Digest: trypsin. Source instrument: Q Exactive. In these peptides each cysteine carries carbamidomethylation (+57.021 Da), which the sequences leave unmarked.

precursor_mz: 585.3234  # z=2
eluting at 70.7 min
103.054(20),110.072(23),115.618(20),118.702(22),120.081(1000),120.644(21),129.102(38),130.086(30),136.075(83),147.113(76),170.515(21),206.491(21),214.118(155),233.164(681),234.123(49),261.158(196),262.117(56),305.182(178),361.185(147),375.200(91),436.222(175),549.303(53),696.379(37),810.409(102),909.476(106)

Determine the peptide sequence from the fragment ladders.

Precursor record: m/z 585.3234 | charge 2+ | neutral mass 1168.632 Da.

Starting from water plus a proton (19.018), the y series reads from the C-terminus:
y1 147.113: +128.095 = K
y3 305.182: +158.069 = tentatively A + S, or G + T, order unknown
y4 436.222: +131.040 = M
y5 549.303: +113.081 = L/I
y6 696.379: +147.076 = F
y7 810.409: +114.030 = N
y8 909.476: +99.067 = V
From the last y ion to the whole peptide (MH+): 260.16 = tentatively F + L/I, order unknown

These steps get as far as <gap 260.16>VNFLM<gap 158.069>K, leaving the gaps open. Leu and Ile weigh the same, so both are written L.

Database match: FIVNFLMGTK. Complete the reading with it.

Gap 260.16 -> FI (260.152)
Gap 158.069 -> GT (158.069)
Total: 1168.631 Da calculated, 1168.632 Da from the precursor.

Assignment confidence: 0.99
Fragment assignments:
- y1, 147.11
- y3, 305.18
- y4, 436.22
- y5, 549.30
- y6, 696.38
- y7, 810.41
- y8, 909.48
- b2, 261.16
- y1-H2O, 129.10
- y1-NH3, 130.09
- a2, 233.16
- VN internal, 214.12
- NF-CO internal, 234.12
- NF internal, 262.12
- VNF internal, 361.19
- NFL internal, 375.20
- immonium F, 120.08